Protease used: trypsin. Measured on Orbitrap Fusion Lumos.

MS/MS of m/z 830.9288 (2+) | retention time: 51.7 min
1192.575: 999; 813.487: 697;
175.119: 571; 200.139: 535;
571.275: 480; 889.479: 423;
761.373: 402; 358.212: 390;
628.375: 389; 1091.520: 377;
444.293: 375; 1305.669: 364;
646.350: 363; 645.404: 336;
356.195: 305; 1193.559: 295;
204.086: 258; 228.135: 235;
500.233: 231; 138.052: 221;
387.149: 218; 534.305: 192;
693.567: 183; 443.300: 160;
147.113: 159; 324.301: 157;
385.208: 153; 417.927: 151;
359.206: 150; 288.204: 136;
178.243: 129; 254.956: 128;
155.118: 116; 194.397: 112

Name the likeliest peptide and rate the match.
NIQLTSDKDSDAVVR (secure, 99%)

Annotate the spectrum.
175.119	y1+
200.139	a2+
228.135	b2+
356.195	b3+
385.208	DAVV internal
444.293	y4+
646.350	y6+
761.373	y7+
889.479	y8+
1091.520	y10+
1192.575	y11+
1305.669	y12+

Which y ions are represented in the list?
y1, y4, y6, y7, y8, y10, y11 and y12.

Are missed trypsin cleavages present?
1 missed, following K8.

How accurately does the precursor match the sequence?
The calculated m/z is 830.9287, so the error is +0.2 ppm.